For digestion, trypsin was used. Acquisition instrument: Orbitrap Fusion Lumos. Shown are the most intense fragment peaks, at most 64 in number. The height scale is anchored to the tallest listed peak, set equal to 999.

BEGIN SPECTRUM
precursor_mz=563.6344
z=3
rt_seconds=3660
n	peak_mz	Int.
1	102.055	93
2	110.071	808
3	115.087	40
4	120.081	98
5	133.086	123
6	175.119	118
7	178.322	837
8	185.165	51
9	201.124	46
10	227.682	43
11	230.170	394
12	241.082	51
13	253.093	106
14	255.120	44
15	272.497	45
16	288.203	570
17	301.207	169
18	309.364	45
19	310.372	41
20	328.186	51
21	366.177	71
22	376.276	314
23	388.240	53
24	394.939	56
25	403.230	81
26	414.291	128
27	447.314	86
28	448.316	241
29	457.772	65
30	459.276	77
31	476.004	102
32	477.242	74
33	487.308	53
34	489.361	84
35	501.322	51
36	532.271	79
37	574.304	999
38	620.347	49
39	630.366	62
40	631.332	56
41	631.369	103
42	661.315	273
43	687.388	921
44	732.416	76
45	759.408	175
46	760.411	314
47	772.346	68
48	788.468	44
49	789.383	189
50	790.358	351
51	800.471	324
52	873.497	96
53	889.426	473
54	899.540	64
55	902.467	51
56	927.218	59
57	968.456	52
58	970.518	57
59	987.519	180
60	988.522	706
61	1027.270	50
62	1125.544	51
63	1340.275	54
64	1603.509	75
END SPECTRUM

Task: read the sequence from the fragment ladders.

Precursor neutral mass is 1687.881 Da (m/z 563.6344, charge state 3+).

y ladder, read from the C-terminal end, beginning with water plus a proton (19.018):
y1 175.119: +156.101 = R
y2 288.203: +113.084 = L/I
y3 403.230: +115.027 = D
y4 532.271: +129.041 = E
y5 661.315: +129.044 = E
y6 790.358: +129.043 = E
y7 889.426: +99.068 = V
What is left from the last y ion to MH+: 799.46 = unidentified residues

The b ions, taken from the N-terminus, build up from a proton (1.007):
b2 388.240: +387.233 = a gap that fits A + S, or G + T, after taking off the terminal +229.16 (order open)
b3 459.276: +71.036 = A
b4 574.304: +115.028 = perhaps D
b5 687.388: +113.084 = L/I
b6 800.471: +113.083 = L/I
b7 899.540: +99.069 = V

What the steps support is {387.233}A{115.028}LLVEEEDLR; they leave the rest open. Any L could be I.

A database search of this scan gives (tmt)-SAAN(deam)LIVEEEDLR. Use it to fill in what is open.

Gap 387.233 -> (tmt)-SA (387.232)
Gap 115.028 -> N(deam) (115.027)
Calculated mass 1687.883 Da; observed 1687.881 Da.

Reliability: 98%
Explained peaks:
imm E: 102.06
y1: 175.12
tag ion: 230.17
y2: 288.20
b2: 388.24
y3: 403.23
b3: 459.28
y4: 532.27
b4: 574.30
y5: 661.32
b5: 687.39
y6-18: 772.35
y6: 790.36
b6: 800.47
y7: 889.43
b7: 899.54